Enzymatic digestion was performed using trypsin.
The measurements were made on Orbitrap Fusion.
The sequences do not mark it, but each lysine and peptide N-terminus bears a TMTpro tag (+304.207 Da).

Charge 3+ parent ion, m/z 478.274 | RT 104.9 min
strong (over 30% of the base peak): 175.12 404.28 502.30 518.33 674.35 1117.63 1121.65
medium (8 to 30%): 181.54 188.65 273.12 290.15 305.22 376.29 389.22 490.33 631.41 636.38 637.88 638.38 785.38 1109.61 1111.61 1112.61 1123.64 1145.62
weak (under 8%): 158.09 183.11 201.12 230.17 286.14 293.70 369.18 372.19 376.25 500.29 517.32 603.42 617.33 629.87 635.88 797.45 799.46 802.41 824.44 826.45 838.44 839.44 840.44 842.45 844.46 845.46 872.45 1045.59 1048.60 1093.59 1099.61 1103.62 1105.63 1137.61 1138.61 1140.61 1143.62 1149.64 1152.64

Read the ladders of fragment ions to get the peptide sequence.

The precursor ion at m/z 478.274 carries charge 3+, so its neutral mass is 1431.800 Da.

y fragments, read from the C-terminus, starting with one water and one proton (19.018):
y1 175.12: +156.10 = R
y2 290.15: +115.03 = D
y3 389.22: +99.07 = V
y4 502.30: +113.08 = L/I
y5 617.33: +115.03 = D
y6 674.35: +57.02 = G
y7 802.41: +128.06 = Q
Remaining mass between the last y ion and MH+: 630.40 = a gap (residues unknown)

b ions: N-terminus first, starting mass one proton (1.007):
b1 404.28: +403.27 = V with the terminal +304.21
b2 518.33: +114.05 = N
b3 631.41: +113.08 = L/I

The matched peptide reads VNLQGDIVDR and has a calculated mass of 1431.801 Da. The masses do not tell L from I, so that choice is not read from the ladders.

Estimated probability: 0.99
Labelled peaks:
y1-NH3	158.09
y1	175.12
y2-NH3	273.12
internal-GDI	286.14
y2	290.15
whole tag	305.22
y3-NH3	372.19
a1	376.29
y3	389.22
b1	404.28
a2	490.33
y4	502.30
b2	518.33
a3	603.42
y5	617.33
b3	631.41
y6	674.35
y7-NH3	785.38
y7	802.41